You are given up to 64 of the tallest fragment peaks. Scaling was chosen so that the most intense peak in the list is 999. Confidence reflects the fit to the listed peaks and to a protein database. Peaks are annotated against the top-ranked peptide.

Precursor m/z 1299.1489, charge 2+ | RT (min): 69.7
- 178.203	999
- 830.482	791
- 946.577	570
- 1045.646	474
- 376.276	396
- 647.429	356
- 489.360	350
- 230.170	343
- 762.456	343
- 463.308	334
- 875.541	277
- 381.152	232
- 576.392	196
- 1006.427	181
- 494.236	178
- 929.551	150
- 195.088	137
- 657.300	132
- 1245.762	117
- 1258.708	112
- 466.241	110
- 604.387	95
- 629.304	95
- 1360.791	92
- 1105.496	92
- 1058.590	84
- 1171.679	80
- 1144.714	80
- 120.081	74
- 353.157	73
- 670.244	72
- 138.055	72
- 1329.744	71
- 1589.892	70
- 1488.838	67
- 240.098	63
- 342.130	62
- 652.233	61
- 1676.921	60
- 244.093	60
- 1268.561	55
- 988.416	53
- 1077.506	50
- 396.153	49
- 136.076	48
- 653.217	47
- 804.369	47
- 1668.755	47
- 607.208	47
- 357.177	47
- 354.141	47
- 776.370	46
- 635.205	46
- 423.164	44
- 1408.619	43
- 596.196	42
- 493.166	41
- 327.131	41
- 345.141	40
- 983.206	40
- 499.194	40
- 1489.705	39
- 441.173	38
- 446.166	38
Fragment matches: 830.482 -> y5, 376.276 -> y1, 489.360 -> y2, 230.170 -> cleaved tag, 381.152 -> b4, 1006.427 -> b9, 494.236 -> b5, 929.551 -> y6, 195.088 -> b2, 657.300 -> b6, 1258.708 -> y9, 466.241 -> a5, 604.387 -> y3, 629.304 -> a6, 1105.496 -> b10, 1058.590 -> y7, 1171.679 -> y8, 120.081 -> imm. F, 353.157 -> a4, 1329.744 -> y10, 342.130 -> int. PED, 244.093 -> int. GGE, 1268.561 -> b11, 988.416 -> b9-H2O, 1077.506 -> a10, 136.076 -> imm. Y, 804.369 -> b7, 1668.755 -> b15, 357.177 -> int. GGEL, 776.370 -> a7, 1408.619 -> b13-H2O
Leading candidate: HGGELYFSDVYASLEVPEDIK(tmt) [0.99]
Modified residues: a TMT 6/10/11-plex tag on K21
Chemical formula: C116[13C]4H178N25[15N]O38
Monoisotopic mass: 2596.2900 Da
Error: -2.6 ppm
Backbone bonds with an ion: 16 of 20
Protein's organism: Mus musculus
Neutral mass: 2596.283 Da
Residues whose order the peaks leave open: H1-G2, G3-E4, S8-D9, P17-E18

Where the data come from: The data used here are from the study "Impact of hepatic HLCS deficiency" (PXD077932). The sample originates from Mus musculus. The sample: run type: fraction series; material: liver; genotype: Hlcs floxed; time: 24 h fasted; tmt mix: eGFP-injected control and iCre-injected Hlcs liver knockout; fraction: 17. Enzyme: trypsin. Fragmentation: HCD; instrument: Orbitrap Fusion Lumos.